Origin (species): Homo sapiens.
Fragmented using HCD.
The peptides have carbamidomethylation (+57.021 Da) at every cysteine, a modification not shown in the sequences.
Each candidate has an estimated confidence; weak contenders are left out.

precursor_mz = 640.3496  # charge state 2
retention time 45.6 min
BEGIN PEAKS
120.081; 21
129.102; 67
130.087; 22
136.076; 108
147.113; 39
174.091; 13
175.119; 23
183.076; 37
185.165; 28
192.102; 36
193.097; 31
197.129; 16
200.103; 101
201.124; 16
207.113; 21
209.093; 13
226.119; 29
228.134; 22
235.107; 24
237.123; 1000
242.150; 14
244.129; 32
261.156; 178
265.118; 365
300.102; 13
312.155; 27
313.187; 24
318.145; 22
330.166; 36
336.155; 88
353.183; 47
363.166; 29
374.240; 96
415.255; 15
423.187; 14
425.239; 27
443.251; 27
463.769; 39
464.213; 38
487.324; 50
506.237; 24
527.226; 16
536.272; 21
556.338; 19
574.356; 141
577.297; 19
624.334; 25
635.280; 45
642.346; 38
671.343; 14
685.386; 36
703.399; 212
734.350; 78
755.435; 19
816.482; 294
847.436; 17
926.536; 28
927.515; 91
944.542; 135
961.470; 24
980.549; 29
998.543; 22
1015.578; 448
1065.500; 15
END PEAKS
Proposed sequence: TYAQLESLINK, probability 0.99
Modified residues: none; Molecular formula: C57H94N14O19; Calculated monoisotopic mass: 1278.6820 Da; Precursor error: +2.1 ppm; Source protein: Nuclear pore glycoprotein p62 (NUP62, P37198); Protein's organism: Homo sapiens; Precursor neutral mass: 1278.685 Da
Fragment annotation: a2 = 237.123; y9 = 1015.578; b2 = 265.118; y7 = 816.482; y6 = 703.399; y2 = 261.156; y5 = 574.356; y8 = 944.542; imm. Y = 136.076; AQ internal = 200.103; y3 = 374.240; y8-17 = 927.515; b3 = 336.155; y1-18 = 129.102; y4 = 487.324; y8-18(2+) = 463.769; y1 = 147.113; b4 = 464.213; y6-18 = 685.386; LES internal = 330.166; y2-17 = 244.129; YAQ internal = 363.166; y8-18 = 926.536; LESL internal = 443.251; LES-18 internal = 312.155; YA internal = 235.107; AQL internal = 313.187; y1-17 = 130.087; y9-17 = 998.543; IN internal = 228.134; b3-18 = 318.145; YA-28 internal = 207.113; b5 = 577.297; SL internal = 201.124; QL internal = 242.150